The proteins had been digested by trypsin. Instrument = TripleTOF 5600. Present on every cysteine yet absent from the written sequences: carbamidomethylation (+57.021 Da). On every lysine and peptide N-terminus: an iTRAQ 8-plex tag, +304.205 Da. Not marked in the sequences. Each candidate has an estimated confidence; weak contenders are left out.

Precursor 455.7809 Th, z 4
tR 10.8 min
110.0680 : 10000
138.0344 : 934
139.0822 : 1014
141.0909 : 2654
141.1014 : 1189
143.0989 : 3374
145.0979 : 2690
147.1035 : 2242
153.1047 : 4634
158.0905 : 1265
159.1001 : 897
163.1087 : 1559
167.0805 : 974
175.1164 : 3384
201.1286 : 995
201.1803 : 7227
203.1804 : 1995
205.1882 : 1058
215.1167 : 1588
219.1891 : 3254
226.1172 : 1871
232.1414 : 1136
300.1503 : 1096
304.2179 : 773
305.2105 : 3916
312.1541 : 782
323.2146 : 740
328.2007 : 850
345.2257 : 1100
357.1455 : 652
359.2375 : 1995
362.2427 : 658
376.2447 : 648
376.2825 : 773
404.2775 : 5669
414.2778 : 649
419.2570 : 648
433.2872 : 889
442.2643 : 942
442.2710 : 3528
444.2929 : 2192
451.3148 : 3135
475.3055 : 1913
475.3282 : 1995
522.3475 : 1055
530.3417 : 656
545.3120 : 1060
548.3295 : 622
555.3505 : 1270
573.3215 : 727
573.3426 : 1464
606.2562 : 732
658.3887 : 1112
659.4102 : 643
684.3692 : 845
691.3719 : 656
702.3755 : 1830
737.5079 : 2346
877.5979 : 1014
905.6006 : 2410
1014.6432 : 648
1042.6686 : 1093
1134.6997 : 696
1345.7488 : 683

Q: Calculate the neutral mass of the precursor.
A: From (m/z − 1.00728) × 4 we get 1819.094 Da.

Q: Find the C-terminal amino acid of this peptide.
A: Arginine (R)

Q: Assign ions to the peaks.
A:
- 175.12: y1 +R
- 232.14: y2 +G
- 345.23: y3 +L
- 444.29: y4 +V
- 573.34: y5 +E
- 702.38: y6 +E
- 1134.70: y7 +K
- 1345.75: y9 +PN
- 404.28: b1 +V
- 158.09: y1-NH3
- 215.12: y2-NH3
- 328.20: y3-NH3
- 684.37: y6-H2O
- 376.28: a1
- 305.21: intact tag

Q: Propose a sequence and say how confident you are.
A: VAPNKEEVLGR (prob. 99%)

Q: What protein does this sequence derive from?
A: C2 domain-containing protein (Ahy_A02g007528, A0A445ECN7), residues 302 to 312; it is shared, with other genes numbering 1.